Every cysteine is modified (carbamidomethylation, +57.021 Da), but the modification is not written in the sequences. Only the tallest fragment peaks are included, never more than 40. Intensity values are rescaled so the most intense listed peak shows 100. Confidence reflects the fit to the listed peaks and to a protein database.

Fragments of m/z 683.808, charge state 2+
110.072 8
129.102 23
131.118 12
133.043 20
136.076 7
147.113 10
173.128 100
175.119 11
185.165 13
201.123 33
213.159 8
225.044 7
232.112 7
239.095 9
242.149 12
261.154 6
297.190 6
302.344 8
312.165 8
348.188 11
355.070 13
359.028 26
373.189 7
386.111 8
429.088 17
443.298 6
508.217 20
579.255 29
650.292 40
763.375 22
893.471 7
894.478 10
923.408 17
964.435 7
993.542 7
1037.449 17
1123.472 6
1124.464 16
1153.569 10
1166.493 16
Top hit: SIENCLAACSNK
Assignment confidence: 0.99
Alternative assignments: none found
Modifications: only the fixed ones | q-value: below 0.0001 | Order not shown by the fragments: S1-I2
Annotation: y1-H2O = 129.10, C(cam) immonium = 133.04, y1 = 147.11, a2 = 173.13, b2 = 201.12, y2 = 261.15, y3 = 348.19, y7-H2O++ = 373.19, y4 = 508.22, y5 = 579.26, y6 = 650.29, y7 = 763.38, y8 = 923.41, y9 = 1037.45, y10 = 1166.49

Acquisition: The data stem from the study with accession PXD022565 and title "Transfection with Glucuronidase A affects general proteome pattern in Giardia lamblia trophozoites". The sample was sourced from Giardia duodenalis assemblage B. Trophozoite pellets lysed in 8 M urea, reduced, alkylated, acetone precipitated, trypsin digested; 500 ng injected in triplicate on EASY-nLC 1000 C18 60 min gradient, Q Exactive HF, top-15 data-dependent acquisition. The sample: strain: WBC6; material: trophozoites; genotype: wild type (untransfected); medium: modified TYI-S-33. The proteins were cleaved with trypsin. How were the spectra acquired? On Q Exactive HF, using HCD.